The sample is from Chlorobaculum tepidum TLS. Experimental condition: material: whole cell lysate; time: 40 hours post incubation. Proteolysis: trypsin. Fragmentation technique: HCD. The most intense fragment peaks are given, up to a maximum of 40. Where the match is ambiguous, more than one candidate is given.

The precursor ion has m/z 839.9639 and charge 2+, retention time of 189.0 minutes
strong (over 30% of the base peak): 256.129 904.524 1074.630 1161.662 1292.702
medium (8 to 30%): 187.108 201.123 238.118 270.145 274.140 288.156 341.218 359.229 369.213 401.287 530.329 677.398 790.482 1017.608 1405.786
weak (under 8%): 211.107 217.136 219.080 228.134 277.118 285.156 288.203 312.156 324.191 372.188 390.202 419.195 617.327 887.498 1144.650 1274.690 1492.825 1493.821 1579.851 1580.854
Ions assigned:
b2+: 187.108
internal-SI: 201.123
internal-MS: 219.080
internal-LN: 228.134
b3-H2O+: 256.129
internal-SSI-H2O: 270.145
b3+: 274.140
internal-FE: 277.118
internal-GLN: 285.156
internal-SSI: 288.156
y2+: 288.203
internal-LNI: 341.218
b4-H2O+: 369.213
internal-SGLN: 372.188
internal-IFE: 390.202
y3+: 401.287
internal-SSIM: 419.195
y4+: 530.329
y5+: 677.398
y6+: 790.482
y7-NH3+: 887.498
y7+: 904.524
y8+: 1017.608
y9+: 1074.630
y10+: 1161.662
y11-H2O+: 1274.690
y11+: 1292.702
y12+: 1405.786
y13+: 1492.825
y13+ 13C: 1493.821
y14+: 1579.851
y14+ 13C: 1580.854
Rank 1: VSSIMSGLNIFELLR
Match confidence: near certain
Theoretical neutral mass: 1677.9124 Da; Intensity explained: 90%; Bonds covered: 13 of 14; Source protein: Protoporphyrinogen oxidase, putative (CT1898, Q8KB91); Residues whose order the peaks leave open: L14-R15